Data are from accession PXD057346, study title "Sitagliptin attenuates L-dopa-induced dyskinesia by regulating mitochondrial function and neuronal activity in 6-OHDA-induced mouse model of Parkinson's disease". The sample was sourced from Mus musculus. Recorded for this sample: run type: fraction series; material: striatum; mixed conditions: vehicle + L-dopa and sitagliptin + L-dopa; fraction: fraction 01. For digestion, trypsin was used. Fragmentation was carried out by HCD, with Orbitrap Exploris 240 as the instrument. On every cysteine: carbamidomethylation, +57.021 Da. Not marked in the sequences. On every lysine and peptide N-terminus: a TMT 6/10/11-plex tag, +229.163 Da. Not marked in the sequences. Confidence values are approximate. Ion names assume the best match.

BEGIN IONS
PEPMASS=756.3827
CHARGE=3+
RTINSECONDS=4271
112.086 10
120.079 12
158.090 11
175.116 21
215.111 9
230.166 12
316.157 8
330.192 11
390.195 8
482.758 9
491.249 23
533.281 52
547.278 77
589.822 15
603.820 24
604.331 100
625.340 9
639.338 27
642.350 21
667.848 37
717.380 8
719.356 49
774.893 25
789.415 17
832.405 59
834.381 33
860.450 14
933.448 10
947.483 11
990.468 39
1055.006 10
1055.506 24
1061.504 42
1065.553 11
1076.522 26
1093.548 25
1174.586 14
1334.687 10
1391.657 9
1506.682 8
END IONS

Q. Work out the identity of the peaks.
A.
175.116 y1
491.249 y5
604.331 y6
719.356 y7
834.381 y8
933.448 y9
990.468 y10
1061.504 y11
1174.586 y12
390.195 b1
330.192 b3++
482.758 b6++
1093.548 b7
547.278 b7++
603.820 b8++
639.338 b9++
1334.687 b10
667.848 b10++
717.380 b11++
774.893 b12++
832.405 b13++
158.090 y1-NH3
215.111 y2-NH3
316.157 y3-NH3
642.350 b3-NH3
789.415 b4-NH3
860.450 b5-NH3
947.483 b6-NH3
1076.522 b7-NH3
1065.553 a7
112.086 imm. R-NH3
120.079 imm. F
230.166 intact tag

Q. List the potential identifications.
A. CIRFASEIAGVDDLGTTGR
Posterior probability: 0.99

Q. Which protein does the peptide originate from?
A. NADH-ubiquinone oxidoreductase 75 kDa subunit, mitochondrial (Ndufs1, Q91VD9), residues 182 to 200.

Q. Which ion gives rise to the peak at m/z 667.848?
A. Peak at m/z 667.848, assigned b10++: the first 10 residues (CIRFASEIAG), charge 2+.

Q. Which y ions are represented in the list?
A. y1, y5, y6, y7, y8, y9, y10, y11 and y12.

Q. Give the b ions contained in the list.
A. b1, b3, b6, b7, b8, b9, b10, b11, b12 and b13.